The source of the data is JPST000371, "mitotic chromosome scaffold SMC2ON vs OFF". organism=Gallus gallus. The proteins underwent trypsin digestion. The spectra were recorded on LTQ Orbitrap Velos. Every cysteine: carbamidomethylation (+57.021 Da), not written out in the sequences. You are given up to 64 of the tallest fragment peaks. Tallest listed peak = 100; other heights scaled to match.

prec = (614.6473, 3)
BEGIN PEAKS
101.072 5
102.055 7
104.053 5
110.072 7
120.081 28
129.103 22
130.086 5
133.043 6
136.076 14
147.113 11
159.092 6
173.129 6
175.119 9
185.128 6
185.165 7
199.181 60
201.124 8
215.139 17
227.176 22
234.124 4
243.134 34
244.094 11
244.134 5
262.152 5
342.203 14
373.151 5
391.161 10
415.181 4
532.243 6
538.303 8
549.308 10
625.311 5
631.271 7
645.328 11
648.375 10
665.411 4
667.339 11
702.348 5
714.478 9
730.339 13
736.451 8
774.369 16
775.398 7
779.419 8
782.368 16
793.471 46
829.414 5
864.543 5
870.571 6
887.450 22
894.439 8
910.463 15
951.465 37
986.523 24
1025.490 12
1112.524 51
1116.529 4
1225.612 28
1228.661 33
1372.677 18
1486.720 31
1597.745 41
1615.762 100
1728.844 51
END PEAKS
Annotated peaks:
175.12: y1 +R
262.15: y2 +S
538.30: y4 +YL
667.34: y5 +E
782.37: y6 +D
910.46: y7 +K
1025.49: y8 +D
1112.52: y9 +S
1225.61: y10 +L
1372.68: y11 +F
1486.72: y12 +N
1615.76: y13 +E
1728.84: y14 +L
227.18: b2 +LL
1597.75: y13-H2O
199.18: a2
173.13: int(LS-CO)
201.12: int(LS)
215.14: int(LE-CO)
243.13: int(LE)
244.09: int(EN)
373.15: int(ENF-H2O)
391.16: int(ENF)
102.06: immonium E
120.08: immonium F
136.08: immonium Y
Candidates, best first:
1) LLENFLSDKDEYLSR (confidence 99%)
PTMs: none
Elemental formula: C82H128N20O28
Calculated mass: 1840.9207 Da
Precursor error: -0.3 ppm
Protein: Histone-lysine N-methyltransferase SUV39H2 (SUV39H2, Q5F3W5)
Protein positions: 85-99
Taxon: Gallus gallus
Precursor neutral mass: 1840.920 Da